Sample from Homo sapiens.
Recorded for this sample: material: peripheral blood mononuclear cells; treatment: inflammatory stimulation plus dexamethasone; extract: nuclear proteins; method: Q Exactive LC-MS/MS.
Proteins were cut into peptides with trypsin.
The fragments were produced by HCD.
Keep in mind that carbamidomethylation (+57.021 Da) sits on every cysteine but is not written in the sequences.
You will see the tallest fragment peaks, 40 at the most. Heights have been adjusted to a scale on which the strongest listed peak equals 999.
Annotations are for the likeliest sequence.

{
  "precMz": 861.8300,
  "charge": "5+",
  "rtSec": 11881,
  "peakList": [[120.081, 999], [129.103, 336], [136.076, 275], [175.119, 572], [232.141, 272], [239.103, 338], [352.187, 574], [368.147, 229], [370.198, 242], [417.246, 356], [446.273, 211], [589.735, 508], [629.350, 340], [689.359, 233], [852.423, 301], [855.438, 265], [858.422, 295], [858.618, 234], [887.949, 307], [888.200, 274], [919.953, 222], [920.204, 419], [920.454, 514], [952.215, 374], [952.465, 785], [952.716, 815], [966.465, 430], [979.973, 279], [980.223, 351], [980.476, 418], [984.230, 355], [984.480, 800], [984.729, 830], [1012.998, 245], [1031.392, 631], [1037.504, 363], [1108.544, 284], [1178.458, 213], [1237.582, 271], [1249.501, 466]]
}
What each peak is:
175.119 y_1
417.246 y_3
629.350 y_11(2+)
979.973 b_16(2+)
1108.544 y_19-NH3(2+)
984.480 b_8-NH3
120.081 imm(F)
980.476 b_16(2+) isotope
Proposed peptides:
  EKLQEEMLQREEAENTLQSFRQDVDNASLARLDLER with an M+1 precursor (prob. 45%)
  EKLQEEMLQREEAENTLQSFRQ(+0.98)DVDNASLARLDLER (prob. 5%)
Observed mass: 4304.114 Da (M+1 peak)